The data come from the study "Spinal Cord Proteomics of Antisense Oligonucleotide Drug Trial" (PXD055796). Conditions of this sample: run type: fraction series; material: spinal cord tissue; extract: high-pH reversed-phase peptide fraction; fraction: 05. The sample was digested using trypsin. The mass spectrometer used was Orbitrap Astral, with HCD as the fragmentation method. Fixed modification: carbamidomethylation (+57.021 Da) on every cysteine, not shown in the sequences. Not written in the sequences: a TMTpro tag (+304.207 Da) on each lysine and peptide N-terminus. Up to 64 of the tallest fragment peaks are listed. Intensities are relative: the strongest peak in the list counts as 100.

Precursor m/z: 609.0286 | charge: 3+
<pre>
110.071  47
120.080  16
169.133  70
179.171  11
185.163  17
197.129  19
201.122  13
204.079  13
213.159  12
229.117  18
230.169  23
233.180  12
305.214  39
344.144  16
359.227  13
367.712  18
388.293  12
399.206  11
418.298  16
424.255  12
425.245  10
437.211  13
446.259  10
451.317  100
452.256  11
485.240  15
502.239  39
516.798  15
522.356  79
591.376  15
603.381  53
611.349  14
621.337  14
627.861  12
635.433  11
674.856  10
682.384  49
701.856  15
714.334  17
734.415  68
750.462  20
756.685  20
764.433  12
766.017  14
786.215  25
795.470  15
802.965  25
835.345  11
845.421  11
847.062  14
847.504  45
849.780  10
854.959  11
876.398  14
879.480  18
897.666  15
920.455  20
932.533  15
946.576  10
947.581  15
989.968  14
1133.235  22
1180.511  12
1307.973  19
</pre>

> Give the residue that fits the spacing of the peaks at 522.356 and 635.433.
The step is 113.077; leucine or isoleucine (L/I) has residue mass 113.084 and matches it.

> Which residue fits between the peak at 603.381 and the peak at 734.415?
The two peaks differ by 131.034; this matches methionine (M), residue mass 131.040.

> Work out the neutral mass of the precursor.
(m/z − 1.00728) × 3 = 1824.064 Da.

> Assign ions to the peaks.
451.317 -> y(1); 522.356 -> y(2); 635.433 -> y(3); 750.462 -> y(4); 418.298 -> b(1); 603.381 -> b(3); 734.415 -> b(4); 847.504 -> b(5); 946.576 -> b(6); 344.144 -> int(VED); 305.214 -> cleaved tag

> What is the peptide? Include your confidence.
LGQMLVEDIAK
Estimated probability: 99%
Other possibilities: none in contention